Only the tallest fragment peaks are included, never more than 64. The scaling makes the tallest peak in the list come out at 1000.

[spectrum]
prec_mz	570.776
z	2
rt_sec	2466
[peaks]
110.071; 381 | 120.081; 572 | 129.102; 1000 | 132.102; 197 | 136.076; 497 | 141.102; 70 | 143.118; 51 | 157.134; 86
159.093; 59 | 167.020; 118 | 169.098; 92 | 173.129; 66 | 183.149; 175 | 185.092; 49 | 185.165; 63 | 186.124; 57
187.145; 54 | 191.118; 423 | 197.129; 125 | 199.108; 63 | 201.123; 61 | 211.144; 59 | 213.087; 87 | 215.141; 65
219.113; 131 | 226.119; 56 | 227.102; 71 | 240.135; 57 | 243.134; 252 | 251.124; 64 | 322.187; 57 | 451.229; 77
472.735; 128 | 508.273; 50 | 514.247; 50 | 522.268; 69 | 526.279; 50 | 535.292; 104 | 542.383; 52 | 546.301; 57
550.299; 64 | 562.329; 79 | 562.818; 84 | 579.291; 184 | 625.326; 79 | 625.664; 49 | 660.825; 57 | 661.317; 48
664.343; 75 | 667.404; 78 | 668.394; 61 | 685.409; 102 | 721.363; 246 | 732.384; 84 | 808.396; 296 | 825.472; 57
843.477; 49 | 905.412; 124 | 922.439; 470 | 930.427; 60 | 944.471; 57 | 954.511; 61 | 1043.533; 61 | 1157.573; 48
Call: AFNSGNVERF
ID confidence: very strong
Molecular formula: C50H73N15O16
Calculated monoisotopic mass: 1139.5360 Da
Explained intensity: 30%
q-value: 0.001
Protein: 26S proteasome non-ATPase regulatory subunit 13 (PSMD13, Q9UNM6)
Species: Homo sapiens
Assignments: 120.081 [imm F], 922.439 [y8], 191.118 [a2], 808.396 [y7], 721.363 [y6], 219.113 [b2], 905.412 [y8-NH3], 451.229 [y3], 664.343 [y5], 550.299 [y4], 322.187 [y2]

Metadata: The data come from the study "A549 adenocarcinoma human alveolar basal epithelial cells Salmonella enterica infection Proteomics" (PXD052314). Organisms in this study: Escherichia coli and Homo sapiens. A549 cells infected with Salmonella enterica; MAPP proteasome-peptide isolation, proteasome pull-down and whole-cell extract; trypsin digestion for shotgun; label-free LC-MS/MS on Orbitrap Exploris 480. Experimental condition: strain: A549; material: cells. These peptides were analyzed without prior protease digestion. Fragment spectra were generated by HCD and measured on Orbitrap Exploris 480.